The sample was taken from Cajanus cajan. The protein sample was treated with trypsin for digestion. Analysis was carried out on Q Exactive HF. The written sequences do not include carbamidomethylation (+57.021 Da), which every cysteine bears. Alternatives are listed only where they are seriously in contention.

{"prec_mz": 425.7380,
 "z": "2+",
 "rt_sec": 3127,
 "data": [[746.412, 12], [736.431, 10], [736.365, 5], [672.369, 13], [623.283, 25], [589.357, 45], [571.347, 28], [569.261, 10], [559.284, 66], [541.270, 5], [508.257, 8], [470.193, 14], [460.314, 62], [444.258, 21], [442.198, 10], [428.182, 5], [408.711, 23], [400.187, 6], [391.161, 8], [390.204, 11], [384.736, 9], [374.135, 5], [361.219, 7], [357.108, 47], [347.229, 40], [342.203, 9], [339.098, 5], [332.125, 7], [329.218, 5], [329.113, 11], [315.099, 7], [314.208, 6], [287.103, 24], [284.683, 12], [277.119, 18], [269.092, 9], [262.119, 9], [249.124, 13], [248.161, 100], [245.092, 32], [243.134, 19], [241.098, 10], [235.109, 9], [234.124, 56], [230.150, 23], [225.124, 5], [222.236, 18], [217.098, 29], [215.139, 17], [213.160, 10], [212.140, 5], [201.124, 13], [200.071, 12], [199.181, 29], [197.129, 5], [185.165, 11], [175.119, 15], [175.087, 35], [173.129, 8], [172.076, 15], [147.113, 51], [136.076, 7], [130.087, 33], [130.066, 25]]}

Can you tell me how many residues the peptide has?
7 residues in total.

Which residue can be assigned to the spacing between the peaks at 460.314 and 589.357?
A residue mass of 129.043, that of glutamate (E), matches the observed gap of 129.043.

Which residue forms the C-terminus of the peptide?
It is lysine (K).

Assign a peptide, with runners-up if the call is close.
1. NFELVTK (99%)

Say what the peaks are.
147.113 y1; 248.161 y2; 347.229 y3; 460.314 y4; 589.357 y5; 736.431 y6; 262.119 b2; 391.161 b3; 130.087 y1-NH3; 230.150 y2-H2O; 329.218 y3-H2O; 571.347 y5-H2O; 245.092 b2-NH3; 374.135 b3-NH3; 234.124 a2; 173.129 int VT-CO; 185.165 int LV-CO; 201.124 int VT; 213.160 int LV; 215.139 int EL-CO; 225.124 int EL-H2O; 243.134 int EL; 249.124 int FE-CO; 277.119 int FE; 314.208 int LVT; 342.203 int ELV; 390.204 int FEL

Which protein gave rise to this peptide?
Aldehyde dehydrogenase (KK1_001719, A0A151SL32), residues 432 to 438; number of other genes with the same peptide: 1.

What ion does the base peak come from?
The signal at m/z 248.161 is annotated y2: the last 2 residues (TK), charge 1+.

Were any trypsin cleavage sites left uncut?
Count: 0.